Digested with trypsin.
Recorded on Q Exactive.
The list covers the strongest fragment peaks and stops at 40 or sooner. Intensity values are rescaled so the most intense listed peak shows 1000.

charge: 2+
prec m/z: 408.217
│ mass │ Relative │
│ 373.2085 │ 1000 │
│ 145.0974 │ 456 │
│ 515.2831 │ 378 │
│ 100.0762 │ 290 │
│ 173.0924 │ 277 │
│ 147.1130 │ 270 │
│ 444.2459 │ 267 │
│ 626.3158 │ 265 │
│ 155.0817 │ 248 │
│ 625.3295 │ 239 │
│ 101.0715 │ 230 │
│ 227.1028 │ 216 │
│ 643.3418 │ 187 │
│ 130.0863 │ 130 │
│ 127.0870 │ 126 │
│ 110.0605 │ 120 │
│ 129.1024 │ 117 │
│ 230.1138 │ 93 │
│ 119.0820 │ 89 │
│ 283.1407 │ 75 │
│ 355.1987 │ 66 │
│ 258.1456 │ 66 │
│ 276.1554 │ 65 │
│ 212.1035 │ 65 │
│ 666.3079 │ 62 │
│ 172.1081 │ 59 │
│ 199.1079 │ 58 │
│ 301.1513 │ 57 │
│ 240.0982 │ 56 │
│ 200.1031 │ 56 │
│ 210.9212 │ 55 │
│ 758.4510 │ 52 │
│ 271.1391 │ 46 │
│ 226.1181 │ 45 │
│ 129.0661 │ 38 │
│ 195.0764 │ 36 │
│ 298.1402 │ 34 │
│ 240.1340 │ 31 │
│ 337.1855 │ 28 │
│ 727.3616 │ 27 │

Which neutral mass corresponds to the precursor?
Take the m/z, subtract 1.00728, multiply what remains by 2, and you get 814.419 Da.

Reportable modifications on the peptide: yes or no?
No modifications to list.

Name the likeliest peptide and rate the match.
ATQAAPEK (99%)

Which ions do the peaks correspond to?
y_3 (373.2085) | a_2 (145.0974) | y_5 (515.2831) | b_2 (173.0924) | y_1 (147.1130) | y_4 (444.2459) | y_6-NH3 (626.3158) | b_2-H2O (155.0817) | y_6-H2O (625.3295) | Imm-Q (101.0715) | PE internal (227.1028) | y_6 (643.3418) | y_1-NH3 (130.0863) | y_1-H2O (129.1024) | TQ internal (230.1138) | b_3-H2O (283.1407) | y_3-H2O (355.1987) | y_5²⁺ (258.1456) | y_2 (276.1554) | TQ-H2O internal (212.1035) | QA-CO internal (172.1081) | PE-CO internal (199.1079) | b_3 (301.1513) | QA internal (200.1031) | QAA internal (271.1391) | APE internal (298.1402) | AAP internal (240.1340) | y_7-NH3 (727.3616)

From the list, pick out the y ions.
y1, y2, y3, y4, y5 and y6.

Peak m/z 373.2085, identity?
Ion: y_3. m/z: 373.2085. Corresponds to the last 3 residues (PEK), charge 1+.